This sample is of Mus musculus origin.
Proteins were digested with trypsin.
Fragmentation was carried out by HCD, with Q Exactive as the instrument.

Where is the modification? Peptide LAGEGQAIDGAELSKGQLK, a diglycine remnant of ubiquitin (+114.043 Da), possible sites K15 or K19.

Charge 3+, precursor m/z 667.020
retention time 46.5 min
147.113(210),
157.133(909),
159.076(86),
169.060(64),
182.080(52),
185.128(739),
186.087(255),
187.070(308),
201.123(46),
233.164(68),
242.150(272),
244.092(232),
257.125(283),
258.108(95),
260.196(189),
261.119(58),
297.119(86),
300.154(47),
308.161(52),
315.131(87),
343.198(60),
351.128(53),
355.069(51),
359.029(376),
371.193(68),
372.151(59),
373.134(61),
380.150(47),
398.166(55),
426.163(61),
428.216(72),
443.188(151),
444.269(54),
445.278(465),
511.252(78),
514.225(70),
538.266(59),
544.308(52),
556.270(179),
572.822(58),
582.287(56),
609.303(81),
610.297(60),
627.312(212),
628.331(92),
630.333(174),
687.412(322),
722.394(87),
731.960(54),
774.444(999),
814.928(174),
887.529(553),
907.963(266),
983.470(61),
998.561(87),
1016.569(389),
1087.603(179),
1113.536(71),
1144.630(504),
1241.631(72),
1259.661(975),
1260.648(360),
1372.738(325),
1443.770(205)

ion(s): y1 at 147.113, y2 at 260.196 and y4 at 445.278 | fits: K15 | does not fit: K19. Modification site K15, peptide LAGEGQAIDGAELSK(gg)GQLK.

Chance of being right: 99%
Explained peaks: y1 (147.11), a2 (157.13), GE-CO internal (159.08), GE-H2O internal (169.06), b2 (185.13), GQ internal (186.09), GE internal (187.07), LS internal (201.12), b3 (242.15), GEG internal (244.09), GQA internal (257.13), AGE internal (258.11), y2 (260.20), EGQ-H2O internal (297.12), AID internal (300.15), EGQ internal (315.13), a4 (343.20), b4 (371.19), GEGQ internal (372.15), DGAE internal (373.13), b5 (428.22), y7++ (444.27), y4 (445.28), b6-H2O (538.27), y9++ (544.31), b6 (556.27), y10++ (572.82), b7-H2O (609.30), b7 (627.31), y11++ (630.33), y5 (687.41), y13++ (722.39), y6 (774.44), y15++ (814.93), y7 (887.53), y17++ (907.96), b11 (983.47), y8-H2O (998.56), y8 (1016.57), y9 (1087.60), y10 (1144.63), y11-H2O (1241.63), y11 (1259.66), y12 (1372.74), y13 (1443.77)